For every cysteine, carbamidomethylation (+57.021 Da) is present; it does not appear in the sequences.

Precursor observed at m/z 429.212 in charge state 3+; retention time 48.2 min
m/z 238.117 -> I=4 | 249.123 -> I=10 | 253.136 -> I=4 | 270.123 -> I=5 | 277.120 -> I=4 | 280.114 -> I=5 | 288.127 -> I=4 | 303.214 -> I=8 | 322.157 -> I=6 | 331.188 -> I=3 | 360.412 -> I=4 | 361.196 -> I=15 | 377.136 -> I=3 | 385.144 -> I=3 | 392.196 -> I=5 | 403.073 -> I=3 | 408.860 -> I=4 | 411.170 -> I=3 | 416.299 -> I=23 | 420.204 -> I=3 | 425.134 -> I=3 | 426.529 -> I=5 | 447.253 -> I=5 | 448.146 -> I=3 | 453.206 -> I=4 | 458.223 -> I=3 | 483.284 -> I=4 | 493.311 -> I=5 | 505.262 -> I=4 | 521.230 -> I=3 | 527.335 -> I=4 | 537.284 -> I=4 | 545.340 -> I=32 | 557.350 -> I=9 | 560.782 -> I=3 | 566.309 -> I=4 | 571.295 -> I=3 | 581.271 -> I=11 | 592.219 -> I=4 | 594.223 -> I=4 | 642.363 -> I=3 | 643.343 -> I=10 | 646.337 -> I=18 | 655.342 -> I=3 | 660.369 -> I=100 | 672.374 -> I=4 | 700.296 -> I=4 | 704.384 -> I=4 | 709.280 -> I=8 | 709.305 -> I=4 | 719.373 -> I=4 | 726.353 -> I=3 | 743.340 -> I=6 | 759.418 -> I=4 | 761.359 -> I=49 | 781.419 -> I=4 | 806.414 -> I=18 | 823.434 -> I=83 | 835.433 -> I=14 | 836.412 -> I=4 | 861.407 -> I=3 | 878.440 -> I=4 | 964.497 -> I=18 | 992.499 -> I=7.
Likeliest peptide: FEWYDEIKR (very high, 99%)
Modifications: none; Cleavages seen: 6 of 8; Precursor neutral mass: 1284.614 Da; Order taken from the database: F1-E2, K8-R9
Annotated peaks:
m/z 238.117 -> I=4 = ? | 249.123 -> I=10 = a2 | 253.136 -> I=4 = ? | 270.123 -> I=5 = ? | 277.120 -> I=4 = b2 | 280.114 -> I=5 = ? | 288.127 -> I=4 = ? | 303.214 -> I=8 = y2 | 322.157 -> I=6 = ? | 331.188 -> I=3 = ? | 360.412 -> I=4 = ? | 361.196 -> I=15 = ? | 377.136 -> I=3 = ? | 385.144 -> I=3 = ? | 392.196 -> I=5 = ? | 403.073 -> I=3 = ? | 408.860 -> I=4 = ? | 411.170 -> I=3 = ? | 416.299 -> I=23 = y3 | 420.204 -> I=3 = ? | 425.134 -> I=3 = ? | 426.529 -> I=5 = ? | 447.253 -> I=5 = ? | 448.146 -> I=3 = ? | 453.206 -> I=4 = ? | 458.223 -> I=3 = ? | 483.284 -> I=4 = ? | 493.311 -> I=5 = ? | 505.262 -> I=4 = y7++ | 521.230 -> I=3 = ? | 527.335 -> I=4 = y4-H2O | 537.284 -> I=4 = ? | 545.340 -> I=32 = y4 | 557.350 -> I=9 = ? | 560.782 -> I=3 = y8-H2O++ | 566.309 -> I=4 = ? | 571.295 -> I=3 = ? | 581.271 -> I=11 = ? | 592.219 -> I=4 = ? | 594.223 -> I=4 = int EWYD | 642.363 -> I=3 = y5-H2O | 643.343 -> I=10 = y5-NH3 | 646.337 -> I=18 = ? | 655.342 -> I=3 = ? | 660.369 -> I=100 = y5 | 672.374 -> I=4 = ? | 700.296 -> I=4 = ? | 704.384 -> I=4 = ? | 709.280 -> I=8 = ? | 709.305 -> I=4 = ? | 719.373 -> I=4 = ? | 726.353 -> I=3 = ? | 743.340 -> I=6 = ? | 759.418 -> I=4 = ? | 761.359 -> I=49 = ? | 781.419 -> I=4 = ? | 806.414 -> I=18 = y6-NH3 | 823.434 -> I=83 = y6 | 835.433 -> I=14 = ? | 836.412 -> I=4 = ? | 861.407 -> I=3 = ? | 878.440 -> I=4 = ? | 964.497 -> I=18 = ? | 992.499 -> I=7 = ?.

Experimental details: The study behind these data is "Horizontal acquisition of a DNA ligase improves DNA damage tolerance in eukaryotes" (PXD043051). Material from Adineta vaga was analysed. The sample: material: whole animal soluble protein extract. Digestion was done with trypsin. Spectra from timsTOF Pro.